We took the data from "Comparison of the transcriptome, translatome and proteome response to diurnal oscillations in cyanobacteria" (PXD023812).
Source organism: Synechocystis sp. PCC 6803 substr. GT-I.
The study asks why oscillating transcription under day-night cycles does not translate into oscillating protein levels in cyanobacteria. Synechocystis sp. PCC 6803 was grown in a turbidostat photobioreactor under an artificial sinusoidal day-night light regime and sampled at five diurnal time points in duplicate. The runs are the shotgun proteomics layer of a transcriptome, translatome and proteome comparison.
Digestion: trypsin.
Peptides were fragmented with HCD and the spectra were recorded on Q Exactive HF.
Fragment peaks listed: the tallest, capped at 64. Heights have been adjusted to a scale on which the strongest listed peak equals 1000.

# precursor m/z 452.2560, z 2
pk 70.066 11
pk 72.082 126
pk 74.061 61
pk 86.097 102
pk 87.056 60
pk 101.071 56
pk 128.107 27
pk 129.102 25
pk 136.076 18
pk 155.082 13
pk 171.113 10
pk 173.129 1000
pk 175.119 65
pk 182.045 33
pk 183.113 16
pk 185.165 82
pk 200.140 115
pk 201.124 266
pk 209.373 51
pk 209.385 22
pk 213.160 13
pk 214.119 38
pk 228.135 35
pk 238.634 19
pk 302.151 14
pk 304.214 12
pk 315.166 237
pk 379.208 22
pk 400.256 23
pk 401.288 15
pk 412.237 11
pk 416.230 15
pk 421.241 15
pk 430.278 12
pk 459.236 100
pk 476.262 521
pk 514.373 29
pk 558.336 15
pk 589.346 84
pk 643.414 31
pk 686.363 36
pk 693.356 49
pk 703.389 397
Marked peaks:
70.07,imm. P
72.08,imm. V
74.06,a1
86.10,imm. L/I
87.06,imm. N
155.08,internal PG
173.13,a2
175.12,y1
183.11,b2-H2O
200.14,internal NI-CO
201.12,b2
214.12,internal VN
228.14,internal NI
238.63,y4^2
302.15,internal PGF
315.17,b3
379.21,y3
459.24,y4-NH3
476.26,y4
589.35,y5
686.36,y6-NH3
703.39,y6
First choice: TVNIPGFR, 99%
Calculated mass: 902.4974 Da; Error: +0.1 ppm; Intensity explained: 86%; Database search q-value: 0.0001; From protein: Trigger factor (tig, Q55511); Precursor neutral mass: 902.497 Da; Stretches of unproven order: T1-V2, G6-F7